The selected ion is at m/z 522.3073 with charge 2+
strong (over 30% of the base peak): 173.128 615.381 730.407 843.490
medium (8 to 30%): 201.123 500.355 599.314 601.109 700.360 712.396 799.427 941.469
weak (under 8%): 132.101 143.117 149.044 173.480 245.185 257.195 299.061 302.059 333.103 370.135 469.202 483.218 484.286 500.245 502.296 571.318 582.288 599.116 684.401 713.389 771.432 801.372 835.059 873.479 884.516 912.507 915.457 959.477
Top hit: SIIDDRVIL (secure)
Modifications: none | Chemical formula: C46H82N12O15 | Intensity explained: 79% | Cleavages seen: 7 of 8 | Organism: Homo sapiens | Precursor neutral mass: 1042.600 Da | Order not fixed by the main ion series: S1-I2
Annotation: y7+ at 843.490; a2+ at 173.128; y6+ at 730.407; y5+ at 615.381; b2+ at 201.123; b6+ at 700.360; y4+ at 500.355; b7+ at 799.427; y6-H2O+ at 712.396; a7+ at 771.432; int(IDDR) at 500.245; b8+ at 912.507; a8+ at 884.516; y1+ at 132.101; int(DRVI) at 484.286; y2+ at 245.185

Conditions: The biological source of the sample is Homo sapiens. Sample details: run type: fraction series; strain: SK-N-MC expressing HLA-A*02:01; material: cells; health: Ewing sarcoma; treatment: untreated; extract: HLA class I peptides (bb7.2 immunoprecipitation); fraction: 4. Protease digestion: not performed. The instrument in this experiment was Orbitrap Fusion.